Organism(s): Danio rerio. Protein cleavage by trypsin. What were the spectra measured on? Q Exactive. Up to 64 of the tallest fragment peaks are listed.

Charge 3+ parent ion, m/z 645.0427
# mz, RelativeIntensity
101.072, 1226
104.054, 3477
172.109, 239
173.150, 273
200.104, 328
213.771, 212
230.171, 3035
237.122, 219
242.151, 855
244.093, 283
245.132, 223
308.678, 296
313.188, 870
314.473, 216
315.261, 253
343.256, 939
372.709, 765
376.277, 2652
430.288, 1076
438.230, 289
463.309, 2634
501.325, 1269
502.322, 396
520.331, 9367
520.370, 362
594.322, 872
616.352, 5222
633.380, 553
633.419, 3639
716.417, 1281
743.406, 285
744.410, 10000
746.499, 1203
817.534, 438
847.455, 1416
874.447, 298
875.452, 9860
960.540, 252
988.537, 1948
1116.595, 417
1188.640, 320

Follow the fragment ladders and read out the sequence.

The precursor has m/z 645.0427 and charge 3+, which gives a neutral mass of 1932.106 Da.

The y-ion series, read from the C-terminus, with a start of 19.018 (water plus a proton):
y1 376.277: +357.259 = K(+229.16)
y2 463.309: +87.032 = S
y3 520.331: +57.022 = G
y4 633.419: +113.088 = L/I
y5 746.499: +113.080 = L/I
y6 817.534: +71.035 = A
Difference between MH+ and the last y ion: 1115.58 = an unread stretch

b ladder from the N-terminus, baseline proton = 1.007:
b1 343.256: +342.249 = L/I with the terminal +229.16
b2 430.288: +87.032 = S
b3 501.325: +71.037 = A
b4 616.352: +115.027 = D
b5 744.410: +128.058 = Q
b6 875.452: +131.042 = M
b7 988.537: +113.085 = L/I
b8 1116.595: +128.058 = Q

Result: (+229.16)-LSADQMLQALLGSK(+229.16), 1932.112 Da (calculated). Note that the steps do not separate L from I.

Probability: 0.99
Fragment annotation: 744.410: b5; 875.452: b6; 520.331: y3; 616.352: b4; 633.419: y4; 104.054: imm M; 230.171: cleaved tag; 376.277: y1; 463.309: y2; 988.537: b7; 847.455: a6; 716.417: a5; 501.325: b3; 101.072: imm Q; 746.499: y5; 430.288: b2; 343.256: b1; 313.188: internal LQA; 242.151: internal LQ; 817.534: y6; 1116.595: b8; 502.322: y3-H2O; 200.104: internal QA; 244.093: internal DQ; 315.261: a1; 960.540: a7; 172.109: internal QA-CO; 245.132: internal ML